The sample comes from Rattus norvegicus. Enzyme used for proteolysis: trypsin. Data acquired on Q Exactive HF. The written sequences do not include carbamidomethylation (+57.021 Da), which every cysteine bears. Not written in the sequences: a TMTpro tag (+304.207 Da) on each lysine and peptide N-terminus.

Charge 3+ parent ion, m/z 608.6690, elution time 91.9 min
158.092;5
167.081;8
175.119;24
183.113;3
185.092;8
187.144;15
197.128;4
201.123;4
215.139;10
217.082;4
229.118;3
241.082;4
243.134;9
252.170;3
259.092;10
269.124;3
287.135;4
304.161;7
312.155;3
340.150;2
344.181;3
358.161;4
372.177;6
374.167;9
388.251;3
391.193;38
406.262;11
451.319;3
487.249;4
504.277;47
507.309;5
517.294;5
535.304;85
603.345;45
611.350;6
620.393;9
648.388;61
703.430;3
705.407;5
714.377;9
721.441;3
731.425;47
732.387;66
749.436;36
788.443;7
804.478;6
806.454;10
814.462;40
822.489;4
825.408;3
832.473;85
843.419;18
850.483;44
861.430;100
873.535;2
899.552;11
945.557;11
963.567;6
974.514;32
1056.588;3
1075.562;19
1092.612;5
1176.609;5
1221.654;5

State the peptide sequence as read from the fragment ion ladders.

The precursor ion (m/z 608.6690, charge 3+) has a neutral mass of 1822.985 Da.

y-ion ladder, read starting at the C-terminus, from H2O plus a proton (19.018):
y1 175.119: +156.101 = R
y2 304.161: +129.042 = E
y3 391.193: +87.032 = S
y4 504.277: +113.084 = L/I
y5 603.345: +99.068 = V
y6 732.387: +129.042 = E
y7 861.430: +129.043 = E
y8 974.514: +113.084 = L/I
y9 1075.562: +101.048 = T
y10 1176.609: +101.047 = T
Last y ion to MH+: 647.38 = an open gap

b series, N-terminal end first, starting from the mass of a proton (1.007):
b1 406.262: +405.255 = T with the terminal +304.21
b2 535.304: +129.042 = E
b3 648.388: +113.084 = L/I
b4 749.436: +101.048 = T
b5 850.483: +101.047 = T
b6 963.567: +113.084 = L/I
b7 1092.612: +129.045 = E
b8 1221.654: +129.042 = E

Matched to TELTTLEEVLSER, 1822.985 Da calc. The steps do not tell L from I, so the letters chosen there are not shown by the ladders.

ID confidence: 0.99
What each peak is: 158.092 = y1-NH3+ | 175.119 = y1+ | 183.113 = internal LS-H2O | 187.144 = internal LT-CO | 197.128 = internal LT-H2O | 201.123 = internal LS | 215.139 = internal LT | 217.082 = internal SE | 229.118 = internal EV | 241.082 = internal EE-H2O | 243.134 = internal EL | 259.092 = internal EE | 287.135 = y2-NH3+ | 304.161 = y2+ | 340.150 = internal EEV-H2O | 344.181 = internal ELT | 358.161 = internal EEV | 372.177 = internal LEE | 374.167 = y3-NH3+ | 391.193 = y3+ | 406.262 = b1+ | 487.249 = y4-NH3+ | 504.277 = y4+ | 507.309 = a2+ | 517.294 = b2-H2O+ | 535.304 = b2+ | 603.345 = y5+ | 620.393 = a3+ | 648.388 = b3+ | 714.377 = y6-H2O+ | 721.441 = a4+ | 731.425 = b4-H2O+ | 732.387 = y6+ | 749.436 = b4+ | 822.489 = a5+ | 832.473 = b5-H2O+ | 843.419 = y7-H2O+ | 850.483 = b5+ | 861.430 = y7+ | 945.557 = b6-H2O+ | 963.567 = b6+ | 974.514 = y8+ | 1075.562 = y9+ | 1092.612 = b7+ | 1176.609 = y10+ | 1221.654 = b8+